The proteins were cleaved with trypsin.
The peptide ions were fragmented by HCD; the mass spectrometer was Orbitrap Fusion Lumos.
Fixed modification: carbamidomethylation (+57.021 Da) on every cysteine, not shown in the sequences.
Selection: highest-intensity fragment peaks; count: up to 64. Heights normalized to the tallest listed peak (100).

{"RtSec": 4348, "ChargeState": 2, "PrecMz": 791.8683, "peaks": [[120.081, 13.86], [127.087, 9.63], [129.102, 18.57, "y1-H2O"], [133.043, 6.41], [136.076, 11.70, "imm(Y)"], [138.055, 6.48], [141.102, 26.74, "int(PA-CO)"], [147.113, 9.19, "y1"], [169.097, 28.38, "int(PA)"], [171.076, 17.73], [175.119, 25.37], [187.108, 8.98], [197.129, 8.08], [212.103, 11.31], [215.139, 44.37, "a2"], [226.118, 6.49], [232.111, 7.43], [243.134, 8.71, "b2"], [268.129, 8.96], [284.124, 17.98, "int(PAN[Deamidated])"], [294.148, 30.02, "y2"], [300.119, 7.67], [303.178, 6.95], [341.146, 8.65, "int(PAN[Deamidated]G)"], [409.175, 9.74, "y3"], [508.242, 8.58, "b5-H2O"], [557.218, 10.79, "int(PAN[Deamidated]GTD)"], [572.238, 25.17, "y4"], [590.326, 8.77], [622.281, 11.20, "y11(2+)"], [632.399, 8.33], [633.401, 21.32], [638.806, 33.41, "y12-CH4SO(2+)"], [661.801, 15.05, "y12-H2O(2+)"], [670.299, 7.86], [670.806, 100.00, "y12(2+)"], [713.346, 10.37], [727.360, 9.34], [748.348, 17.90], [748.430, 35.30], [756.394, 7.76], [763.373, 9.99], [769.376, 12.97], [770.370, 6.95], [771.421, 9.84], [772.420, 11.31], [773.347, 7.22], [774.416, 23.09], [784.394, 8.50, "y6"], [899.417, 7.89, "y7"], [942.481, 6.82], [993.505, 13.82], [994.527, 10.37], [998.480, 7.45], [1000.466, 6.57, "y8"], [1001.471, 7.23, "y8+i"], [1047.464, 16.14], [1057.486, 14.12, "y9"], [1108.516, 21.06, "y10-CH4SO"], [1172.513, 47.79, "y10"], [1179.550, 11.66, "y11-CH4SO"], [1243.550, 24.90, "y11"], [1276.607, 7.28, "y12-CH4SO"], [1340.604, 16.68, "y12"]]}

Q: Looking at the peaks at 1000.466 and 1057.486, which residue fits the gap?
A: The spacing of 57.020 matches glycine (G), whose residue mass is 57.021.

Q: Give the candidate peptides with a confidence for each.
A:
- EIPAN[Deamidated]GTDIVYDM[Oxidation]K, probability 0.99

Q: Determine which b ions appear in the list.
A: b2.

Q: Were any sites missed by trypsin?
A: None.

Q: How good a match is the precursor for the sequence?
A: A theoretical m/z of 791.8689 puts the error at -0.8 ppm.

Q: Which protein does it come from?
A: Platelet-derived growth factor receptor-like protein (PDGFRL, Q15198), residues 215 to 228.